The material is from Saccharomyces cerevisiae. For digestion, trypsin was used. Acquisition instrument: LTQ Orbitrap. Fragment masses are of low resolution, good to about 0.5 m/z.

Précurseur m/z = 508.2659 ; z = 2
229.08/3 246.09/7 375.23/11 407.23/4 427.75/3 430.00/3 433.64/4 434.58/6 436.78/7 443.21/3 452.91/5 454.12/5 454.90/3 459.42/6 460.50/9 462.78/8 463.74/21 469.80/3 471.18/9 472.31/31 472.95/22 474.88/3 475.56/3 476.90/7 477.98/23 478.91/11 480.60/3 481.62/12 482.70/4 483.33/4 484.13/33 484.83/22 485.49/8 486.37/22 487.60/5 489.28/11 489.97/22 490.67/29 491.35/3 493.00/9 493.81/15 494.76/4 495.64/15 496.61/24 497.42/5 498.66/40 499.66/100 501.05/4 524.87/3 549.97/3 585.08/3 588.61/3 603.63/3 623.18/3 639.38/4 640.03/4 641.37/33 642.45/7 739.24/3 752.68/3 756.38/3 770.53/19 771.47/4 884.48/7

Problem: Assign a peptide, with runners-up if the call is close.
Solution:
#1 MNEPNGIIK | 99%

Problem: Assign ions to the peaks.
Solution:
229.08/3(b2-NH3) 246.09/7(b2) 375.23/11(b3) 407.23/4(?) 427.75/3(?) 430.00/3(?) 433.64/4(?) 434.58/6(?) 436.78/7(?) 443.21/3(?) 452.91/5(?) 454.12/5(?) 454.90/3(?) 459.42/6(?) 460.50/9(?) 462.78/8(?) 463.74/21(?) 469.80/3(?) 471.18/9(?) 472.31/31(b4) 472.95/22(?) 474.88/3(?) 475.56/3(?) 476.90/7(?) 477.98/23(?) 478.91/11(?) 480.60/3(?) 481.62/12(?) 482.70/4(?) 483.33/4(?) 484.13/33(?) 484.83/22(?) 485.49/8(?) 486.37/22(?) 487.60/5(?) 489.28/11(?) 489.97/22(?) 490.67/29(?) 491.35/3(?) 493.00/9(?) 493.81/15(?) 494.76/4(?) 495.64/15(?) 496.61/24(?) 497.42/5(?) 498.66/40(?) 499.66/100(prec-H2O²⁺) 501.05/4(?) 524.87/3(?) 549.97/3(?) 585.08/3(?) 588.61/3(?) 603.63/3(?) 623.18/3(?) 639.38/4(?) 640.03/4(?) 641.37/33(y6) 642.45/7(y6 13C) 739.24/3(?) 752.68/3(?) 756.38/3(b7) 770.53/19(y7) 771.47/4(y7 13C) 884.48/7(y8)